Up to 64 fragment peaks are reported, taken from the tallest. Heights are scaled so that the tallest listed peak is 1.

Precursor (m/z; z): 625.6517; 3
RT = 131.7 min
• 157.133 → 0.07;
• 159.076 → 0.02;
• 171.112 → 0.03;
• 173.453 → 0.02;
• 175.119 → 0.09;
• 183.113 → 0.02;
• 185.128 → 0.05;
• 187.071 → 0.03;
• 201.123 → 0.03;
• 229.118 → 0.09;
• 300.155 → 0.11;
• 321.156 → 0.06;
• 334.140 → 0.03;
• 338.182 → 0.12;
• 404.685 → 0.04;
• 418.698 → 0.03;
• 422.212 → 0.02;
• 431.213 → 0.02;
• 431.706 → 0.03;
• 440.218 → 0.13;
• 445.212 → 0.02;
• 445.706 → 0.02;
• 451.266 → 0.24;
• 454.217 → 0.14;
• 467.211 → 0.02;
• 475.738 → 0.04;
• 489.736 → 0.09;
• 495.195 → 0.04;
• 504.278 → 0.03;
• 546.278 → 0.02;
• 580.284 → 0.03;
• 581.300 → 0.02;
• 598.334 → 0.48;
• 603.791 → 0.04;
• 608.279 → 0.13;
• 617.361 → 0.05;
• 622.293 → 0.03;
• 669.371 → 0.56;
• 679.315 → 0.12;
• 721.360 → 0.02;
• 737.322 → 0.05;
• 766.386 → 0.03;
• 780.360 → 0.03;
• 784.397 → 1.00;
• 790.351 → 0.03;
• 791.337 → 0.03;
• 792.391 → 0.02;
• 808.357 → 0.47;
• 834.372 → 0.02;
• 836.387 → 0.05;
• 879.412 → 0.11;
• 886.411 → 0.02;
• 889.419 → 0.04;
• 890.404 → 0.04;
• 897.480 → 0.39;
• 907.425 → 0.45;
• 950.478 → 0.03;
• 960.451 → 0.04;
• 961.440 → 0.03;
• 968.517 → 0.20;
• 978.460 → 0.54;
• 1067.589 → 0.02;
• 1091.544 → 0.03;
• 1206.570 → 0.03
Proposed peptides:
1. ADGNHLAEVALDAFIYR | 0.99
Modified residues: none
Precursor error: +0.5 ppm
Intensity explained: 89%
Bonds covered: 13 of 16
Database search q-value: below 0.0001
Neutral mass: 1873.933 Da
Order not fixed by the main ion series: A1-D2, G3-H5
Explained peaks: 157.133: internal LA-CO; 159.076: a2; 171.112: internal VA; 175.119: y1; 185.128: internal LA; 187.071: b2; 201.123: internal EV-CO; 229.118: internal EV; 300.155: internal AEV; 321.156: y2-NH3; 334.140: internal DAF; 338.182: y2; 404.685: b8^2+; 422.212: internal GNHL; 445.212: b9-H2O^2+; 445.706: b9-NH3^2+; 451.266: y3; 454.217: b9^2+; 489.736: b10^2+; 495.195: b5; 546.278: b11^2+; 580.284: a6; 598.334: y4; 603.791: b12^2+; 608.279: b6; 669.371: y5; 679.315: b7; 766.386: y6-H2O; 780.360: a8; 784.397: y6; 790.351: b8-H2O; 791.337: b8-NH3; 808.357: b8; 889.419: b9-H2O; 890.404: b9-NH3; 897.480: y7; 907.425: b9; 960.451: b10-H2O; 961.440: b10-NH3; 968.517: y8; 978.460: b10; 1067.589: y9; 1091.544: b11; 1206.570: b12

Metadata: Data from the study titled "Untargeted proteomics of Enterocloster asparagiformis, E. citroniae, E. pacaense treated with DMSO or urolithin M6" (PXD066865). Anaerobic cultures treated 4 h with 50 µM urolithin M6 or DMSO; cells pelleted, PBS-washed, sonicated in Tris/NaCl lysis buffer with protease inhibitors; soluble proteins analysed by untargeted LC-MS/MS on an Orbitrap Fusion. The sample: material: cell lysate; treatment: vehicle (DMSO); time: 4 h. Proteolytic enzyme: trypsin. For these measurements the instrument was Orbitrap Fusion.